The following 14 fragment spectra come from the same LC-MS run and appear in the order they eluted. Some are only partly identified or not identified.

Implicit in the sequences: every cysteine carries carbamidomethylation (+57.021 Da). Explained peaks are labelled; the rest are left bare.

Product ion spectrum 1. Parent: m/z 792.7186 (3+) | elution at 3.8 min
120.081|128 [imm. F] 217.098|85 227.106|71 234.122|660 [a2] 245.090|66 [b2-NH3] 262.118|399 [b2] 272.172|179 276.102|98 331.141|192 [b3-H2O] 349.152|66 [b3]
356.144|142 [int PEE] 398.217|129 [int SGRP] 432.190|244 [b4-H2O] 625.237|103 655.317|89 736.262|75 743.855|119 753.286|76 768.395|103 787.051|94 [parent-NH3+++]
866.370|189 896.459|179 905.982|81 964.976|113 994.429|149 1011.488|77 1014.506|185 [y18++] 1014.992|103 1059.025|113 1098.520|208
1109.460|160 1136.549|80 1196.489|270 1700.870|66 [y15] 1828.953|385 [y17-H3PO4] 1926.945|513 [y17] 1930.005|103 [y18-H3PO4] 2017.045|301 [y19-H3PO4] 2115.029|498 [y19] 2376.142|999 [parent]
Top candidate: NFSTPEEIASGTSGRPRS[+79.9663]FKK
Confidence: speculative
Alternative assignments: NFSTPEEIASGTS[+79.9663]GRPRSFKK - speculative; NFSTPEEIAS[+79.9663]GTSGRPRSFKK - speculative; NFSTPEEIASGT[+79.9663]SGRPRSFKK - speculative
Localization is not certain.

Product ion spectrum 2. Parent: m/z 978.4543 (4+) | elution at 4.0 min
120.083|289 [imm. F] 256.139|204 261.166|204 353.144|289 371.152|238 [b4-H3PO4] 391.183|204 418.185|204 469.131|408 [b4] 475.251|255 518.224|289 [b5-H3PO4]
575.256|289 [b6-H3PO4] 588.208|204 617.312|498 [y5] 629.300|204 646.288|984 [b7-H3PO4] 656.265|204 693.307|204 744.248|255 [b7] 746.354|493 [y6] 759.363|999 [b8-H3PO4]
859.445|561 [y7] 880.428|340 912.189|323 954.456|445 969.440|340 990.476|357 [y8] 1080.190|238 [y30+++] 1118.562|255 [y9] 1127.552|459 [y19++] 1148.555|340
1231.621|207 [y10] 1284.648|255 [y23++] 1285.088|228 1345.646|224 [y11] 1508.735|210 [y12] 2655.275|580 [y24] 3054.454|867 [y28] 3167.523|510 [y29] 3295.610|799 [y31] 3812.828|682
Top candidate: S[+79.9663]VSDFGAIGDNLSGASVVSGHDHLYNLQMLEAAYHR
Confidence: tentative
Alternative assignments: SVS[+79.9663]DFGAIGDNLSGASVVSGHDHLYNLQMLEAAYHR - tentative
Localization is not certain.

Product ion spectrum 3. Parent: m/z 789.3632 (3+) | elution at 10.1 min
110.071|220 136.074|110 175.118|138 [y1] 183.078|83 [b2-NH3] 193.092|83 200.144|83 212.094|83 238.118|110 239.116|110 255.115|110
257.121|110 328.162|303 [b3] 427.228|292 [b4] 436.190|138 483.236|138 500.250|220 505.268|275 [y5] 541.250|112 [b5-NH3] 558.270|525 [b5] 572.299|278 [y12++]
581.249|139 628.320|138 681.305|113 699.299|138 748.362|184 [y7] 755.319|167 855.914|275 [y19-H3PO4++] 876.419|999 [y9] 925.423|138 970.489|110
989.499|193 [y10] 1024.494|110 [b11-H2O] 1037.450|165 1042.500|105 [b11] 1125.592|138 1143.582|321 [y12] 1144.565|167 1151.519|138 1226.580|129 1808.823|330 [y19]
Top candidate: AQQVMPSAGTAT[+79.9663]PGIGAQDGATTR
Confidence: good

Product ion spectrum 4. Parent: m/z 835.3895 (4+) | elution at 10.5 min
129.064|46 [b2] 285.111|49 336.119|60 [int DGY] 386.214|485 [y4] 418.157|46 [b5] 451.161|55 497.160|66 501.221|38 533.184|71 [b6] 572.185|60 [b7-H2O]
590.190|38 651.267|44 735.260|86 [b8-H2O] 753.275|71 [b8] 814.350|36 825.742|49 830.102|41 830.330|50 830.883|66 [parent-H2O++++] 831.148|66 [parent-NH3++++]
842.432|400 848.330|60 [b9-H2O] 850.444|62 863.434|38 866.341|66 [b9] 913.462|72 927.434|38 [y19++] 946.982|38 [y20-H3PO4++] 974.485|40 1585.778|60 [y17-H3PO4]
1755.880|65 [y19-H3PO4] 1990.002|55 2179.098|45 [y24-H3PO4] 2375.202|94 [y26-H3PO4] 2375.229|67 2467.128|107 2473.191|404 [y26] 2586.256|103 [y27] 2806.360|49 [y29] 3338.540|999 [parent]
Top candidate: AGSSDDGYLPVTGAGHAVGEGGGHQLPARGT[+79.9663]PGGR
Confidence: good

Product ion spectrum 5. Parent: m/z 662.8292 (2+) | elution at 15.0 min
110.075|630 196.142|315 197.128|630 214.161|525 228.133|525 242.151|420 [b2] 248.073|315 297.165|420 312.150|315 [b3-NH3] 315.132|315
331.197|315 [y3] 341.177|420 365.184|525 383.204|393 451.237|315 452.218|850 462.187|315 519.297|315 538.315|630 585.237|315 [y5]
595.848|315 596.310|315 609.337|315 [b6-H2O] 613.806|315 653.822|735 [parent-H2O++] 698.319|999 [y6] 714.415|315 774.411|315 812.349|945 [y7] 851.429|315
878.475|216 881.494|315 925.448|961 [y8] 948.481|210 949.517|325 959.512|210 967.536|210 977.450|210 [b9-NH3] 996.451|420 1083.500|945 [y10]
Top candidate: QISALNISS[+79.9663]PSK
Confidence: fair
Alternative assignments: QISALNIS[+79.9663]SPSK - speculative; QISALNISSPS[+79.9663]K - speculative
Localization is not certain.

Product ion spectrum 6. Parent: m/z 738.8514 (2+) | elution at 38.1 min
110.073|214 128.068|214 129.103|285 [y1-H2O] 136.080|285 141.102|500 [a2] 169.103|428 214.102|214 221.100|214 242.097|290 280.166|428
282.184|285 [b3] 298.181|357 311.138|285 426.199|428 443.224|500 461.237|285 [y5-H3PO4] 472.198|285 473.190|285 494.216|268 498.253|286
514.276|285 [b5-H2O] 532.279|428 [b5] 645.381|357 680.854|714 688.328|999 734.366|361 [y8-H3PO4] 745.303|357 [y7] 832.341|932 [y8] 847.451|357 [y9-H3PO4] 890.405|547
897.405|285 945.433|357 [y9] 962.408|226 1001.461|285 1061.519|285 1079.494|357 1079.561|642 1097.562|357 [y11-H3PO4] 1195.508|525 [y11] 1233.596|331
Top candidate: APISYLSSVSSAS[+79.9663]K
Confidence: tentative
Alternative assignments: APISYLSSVSS[+79.9663]ASK - speculative; APISYLSSVS[+79.9663]SASK - speculative
Localization is not certain.

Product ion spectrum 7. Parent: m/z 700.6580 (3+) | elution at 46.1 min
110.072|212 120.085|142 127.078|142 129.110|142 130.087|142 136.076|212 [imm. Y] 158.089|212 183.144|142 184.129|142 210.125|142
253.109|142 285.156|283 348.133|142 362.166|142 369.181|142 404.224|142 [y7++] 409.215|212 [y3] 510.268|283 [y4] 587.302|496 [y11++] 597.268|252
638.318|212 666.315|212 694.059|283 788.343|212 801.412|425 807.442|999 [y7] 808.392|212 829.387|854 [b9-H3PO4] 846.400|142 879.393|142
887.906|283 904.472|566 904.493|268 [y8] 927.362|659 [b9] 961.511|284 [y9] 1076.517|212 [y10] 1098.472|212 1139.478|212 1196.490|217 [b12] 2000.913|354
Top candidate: S[+79.9663]AGGRAPSYPDGPPSLTFSR
Confidence: fair
Alternative assignments: SAGGRAPS[+79.9663]YPDGPPSLTFSR - speculative; SAGGRAPSY[+79.9663]PDGPPSLTFSR - speculative
Localization is not certain.

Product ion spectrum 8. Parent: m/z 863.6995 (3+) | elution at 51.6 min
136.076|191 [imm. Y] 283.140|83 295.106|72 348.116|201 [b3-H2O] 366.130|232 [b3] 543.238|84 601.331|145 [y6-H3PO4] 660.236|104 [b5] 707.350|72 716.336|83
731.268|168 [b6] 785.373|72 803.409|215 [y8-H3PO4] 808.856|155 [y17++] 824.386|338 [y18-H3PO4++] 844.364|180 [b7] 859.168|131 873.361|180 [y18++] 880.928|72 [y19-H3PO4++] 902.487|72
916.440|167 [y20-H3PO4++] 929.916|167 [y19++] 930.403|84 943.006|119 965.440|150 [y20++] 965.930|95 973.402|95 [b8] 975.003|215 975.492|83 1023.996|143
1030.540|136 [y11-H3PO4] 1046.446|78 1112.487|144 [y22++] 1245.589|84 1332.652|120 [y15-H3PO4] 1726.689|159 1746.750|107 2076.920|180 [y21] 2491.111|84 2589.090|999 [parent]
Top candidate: DSYFM[+15.9949]AIEGESGGTGAVSDATGS[+79.9663]RK
Confidence: tentative
Alternative assignments: DSYFM[+15.9949]AIEGESGGTGAVS[+79.9663]DATGSRK - speculative; DSYFM[+15.9949]AIEGESGGTGAVSDAT[+79.9663]GSRK - speculative
Localization is not certain.

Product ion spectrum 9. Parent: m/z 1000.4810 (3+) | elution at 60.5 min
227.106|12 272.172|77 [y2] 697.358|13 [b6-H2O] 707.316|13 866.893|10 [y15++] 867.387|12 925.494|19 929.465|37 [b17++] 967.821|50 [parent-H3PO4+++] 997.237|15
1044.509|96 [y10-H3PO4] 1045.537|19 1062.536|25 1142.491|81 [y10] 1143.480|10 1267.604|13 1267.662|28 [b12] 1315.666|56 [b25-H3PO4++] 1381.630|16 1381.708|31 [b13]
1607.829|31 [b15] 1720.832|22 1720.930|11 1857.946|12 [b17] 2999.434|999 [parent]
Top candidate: LRESQTPLLGGDNPELHPSDFSGVT[+79.9663]PR
Confidence: tentative
Alternative assignments: LRESQTPLLGGDNPELHPSDFS[+79.9663]GVTPR - speculative; LRESQTPLLGGDNPELHPS[+79.9663]DFSGVTPR - speculative
Localization is not certain.

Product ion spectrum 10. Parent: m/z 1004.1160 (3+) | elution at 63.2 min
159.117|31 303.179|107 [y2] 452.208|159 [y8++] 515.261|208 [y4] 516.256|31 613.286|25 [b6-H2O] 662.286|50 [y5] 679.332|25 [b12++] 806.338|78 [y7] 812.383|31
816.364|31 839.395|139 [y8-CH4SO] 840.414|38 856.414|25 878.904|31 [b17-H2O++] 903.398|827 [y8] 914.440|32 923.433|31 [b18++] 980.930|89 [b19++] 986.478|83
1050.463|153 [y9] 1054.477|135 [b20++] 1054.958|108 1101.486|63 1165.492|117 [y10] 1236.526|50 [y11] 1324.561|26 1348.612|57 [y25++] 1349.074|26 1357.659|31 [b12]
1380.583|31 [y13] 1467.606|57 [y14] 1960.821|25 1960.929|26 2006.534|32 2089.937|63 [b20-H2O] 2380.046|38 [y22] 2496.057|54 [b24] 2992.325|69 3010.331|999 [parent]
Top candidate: SVQTSQS[+79.9663]PIHVLDASGSADFPGSM[+15.9949]PDQR
Confidence: tentative
Alternative assignments: S[+79.9663]VQTSQSPIHVLDASGSADFPGSM[+15.9949]PDQR - speculative; SVQTS[+79.9663]QSPIHVLDASGSADFPGSM[+15.9949]PDQR - speculative; SVQT[+79.9663]SQSPIHVLDASGSADFPGSM[+15.9949]PDQR - speculative
Localization is not certain.

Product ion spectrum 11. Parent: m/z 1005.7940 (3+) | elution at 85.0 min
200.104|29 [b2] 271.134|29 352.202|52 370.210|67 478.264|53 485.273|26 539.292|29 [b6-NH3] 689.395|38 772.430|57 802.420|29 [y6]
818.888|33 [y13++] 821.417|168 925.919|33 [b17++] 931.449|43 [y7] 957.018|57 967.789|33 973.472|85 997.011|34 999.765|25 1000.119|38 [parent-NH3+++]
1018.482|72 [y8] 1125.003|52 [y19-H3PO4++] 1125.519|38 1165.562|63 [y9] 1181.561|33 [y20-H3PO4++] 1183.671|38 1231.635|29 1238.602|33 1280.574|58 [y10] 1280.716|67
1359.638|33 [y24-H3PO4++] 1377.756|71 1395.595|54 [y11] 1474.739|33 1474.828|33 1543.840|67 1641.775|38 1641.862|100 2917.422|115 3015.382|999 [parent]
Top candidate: AQTAALIS[+79.9663]HGSFDLKDDFSEQEEQLR
Confidence: tentative
Alternative assignments: AQTAALISHGS[+79.9663]FDLKDDFSEQEEQLR - tentative
Localization is not certain.

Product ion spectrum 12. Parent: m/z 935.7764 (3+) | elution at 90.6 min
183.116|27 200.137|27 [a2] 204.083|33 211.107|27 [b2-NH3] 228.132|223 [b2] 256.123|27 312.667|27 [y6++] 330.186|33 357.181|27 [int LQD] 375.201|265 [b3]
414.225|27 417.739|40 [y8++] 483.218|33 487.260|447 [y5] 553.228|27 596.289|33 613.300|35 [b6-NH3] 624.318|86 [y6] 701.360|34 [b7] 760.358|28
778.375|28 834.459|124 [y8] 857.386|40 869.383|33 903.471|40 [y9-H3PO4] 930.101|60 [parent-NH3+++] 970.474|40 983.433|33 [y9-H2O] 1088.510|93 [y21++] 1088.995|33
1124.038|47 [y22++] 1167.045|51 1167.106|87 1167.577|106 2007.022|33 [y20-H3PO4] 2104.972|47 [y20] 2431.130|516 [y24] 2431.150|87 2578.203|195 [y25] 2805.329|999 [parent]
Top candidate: LNFPSAASSLQDLSTTGNS[+79.9663]PLHPSAGR
Confidence: fair

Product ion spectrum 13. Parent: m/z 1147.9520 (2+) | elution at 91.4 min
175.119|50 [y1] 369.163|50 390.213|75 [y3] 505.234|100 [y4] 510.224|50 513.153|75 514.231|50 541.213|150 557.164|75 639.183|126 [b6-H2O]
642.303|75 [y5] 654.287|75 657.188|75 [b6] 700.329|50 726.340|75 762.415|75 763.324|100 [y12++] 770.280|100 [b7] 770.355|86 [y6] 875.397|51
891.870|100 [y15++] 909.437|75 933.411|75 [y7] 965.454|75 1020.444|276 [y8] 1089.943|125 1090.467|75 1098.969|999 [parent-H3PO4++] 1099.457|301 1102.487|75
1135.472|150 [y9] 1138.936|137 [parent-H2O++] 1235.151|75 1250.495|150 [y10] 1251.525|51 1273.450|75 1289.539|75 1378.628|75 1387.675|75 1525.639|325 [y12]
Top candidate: [-17.0265]-QS[+79.9663]SFSGLFQDDSYQHDTNR
Confidence: tentative
Alternative assignments: [-17.0265]-QSS[+79.9663]FSGLFQDDSYQHDTNR - tentative; [-17.0265]-QSSFS[+79.9663]GLFQDDSYQHDTNR - speculative
Localization is not certain.

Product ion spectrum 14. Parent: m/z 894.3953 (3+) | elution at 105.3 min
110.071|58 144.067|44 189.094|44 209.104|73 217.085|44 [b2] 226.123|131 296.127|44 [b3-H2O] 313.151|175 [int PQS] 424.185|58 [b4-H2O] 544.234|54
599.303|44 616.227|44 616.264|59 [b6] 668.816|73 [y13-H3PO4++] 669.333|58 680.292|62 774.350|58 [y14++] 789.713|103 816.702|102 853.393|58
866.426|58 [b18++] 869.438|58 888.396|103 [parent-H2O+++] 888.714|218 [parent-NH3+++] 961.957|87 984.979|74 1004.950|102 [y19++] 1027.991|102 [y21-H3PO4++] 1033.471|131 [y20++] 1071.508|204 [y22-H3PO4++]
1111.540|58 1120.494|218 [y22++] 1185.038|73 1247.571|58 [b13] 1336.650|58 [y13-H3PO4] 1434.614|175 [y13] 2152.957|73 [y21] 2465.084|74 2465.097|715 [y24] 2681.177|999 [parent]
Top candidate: DTPQSSGSSSTVLPSGSRPSSSYSS[+79.9663]R
Confidence: speculative
Alternative assignments: DTPQSSGSSSTVLPSGSRPSSSYS[+79.9663]SR - speculative; DTPQSSGSSSTVLPSGSRPSSS[+79.9663]YSSR - speculative; DTPQSSGSSSTVLPSGSRPSS[+79.9663]SYSSR - speculative
Localization is not certain.

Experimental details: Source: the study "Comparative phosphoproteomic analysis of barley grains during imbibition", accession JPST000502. The study asks how after-ripening, which reduces grain dormancy, changes phosphosignaling in barley embryos during water imbibition. Freshly harvested and after-ripened half-grains were imbibed for 0, 1, 3 and 10 h, and the phosphoproteomes of the dissected embryos were compared. Recorded for this sample: organism: Hordeum vulgare; strain: Golden Promise; material: embryo; extract: phosphopeptide enrichment (HAMMOC, titania). Protein digestion was performed with trypsin. Spectrometer: TripleTOF 5600.